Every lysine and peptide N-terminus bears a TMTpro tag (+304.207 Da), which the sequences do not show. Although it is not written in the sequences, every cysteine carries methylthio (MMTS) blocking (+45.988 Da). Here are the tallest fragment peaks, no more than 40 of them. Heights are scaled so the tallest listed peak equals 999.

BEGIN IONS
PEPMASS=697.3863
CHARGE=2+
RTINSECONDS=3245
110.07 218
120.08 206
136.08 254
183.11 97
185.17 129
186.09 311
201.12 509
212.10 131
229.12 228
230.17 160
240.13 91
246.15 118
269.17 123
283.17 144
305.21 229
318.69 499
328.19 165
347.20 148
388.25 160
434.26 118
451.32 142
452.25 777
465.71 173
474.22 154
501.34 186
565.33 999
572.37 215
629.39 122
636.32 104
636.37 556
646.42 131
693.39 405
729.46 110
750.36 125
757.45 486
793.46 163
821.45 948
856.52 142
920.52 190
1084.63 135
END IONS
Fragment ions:
186.09 internal GQ
229.12 y2-NH3
246.15 y2
305.21 tag ion
328.19 internal VLD
452.25 b1
501.34 b2-CH4SO
565.33 b2
572.37 b3-CH4SO
629.39 b4-CH4SO
636.37 b3
693.39 b4
757.45 b5-CH4SO
793.46 a5
821.45 b5
856.52 b6-CH4SO
920.52 b6
1084.63 b8-CH4SO
What it could be:
#1 M[Oxidation]IAGQVLDIN, probability 99%
Chemical formula: C54[13C]7H105N13[15N]2O19S
Error: -1.9 ppm
Share of listed intensity explained: 62%
Backbone bonds with an ion: 7 of 9
Species: Homo sapiens
Measured neutral mass: 1392.758 Da
Specificity: one end was not made by the enzyme
Order taken from the database: L7-D8, I9-N10

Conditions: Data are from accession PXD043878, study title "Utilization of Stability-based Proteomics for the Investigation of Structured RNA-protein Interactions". Taxon: Homo sapiens. Recorded for this sample: strain: LNCaP; material: nuclear lysate. Enzyme used for proteolysis: trypsin. Run on Orbitrap Exploris 480, fragmented with HCD.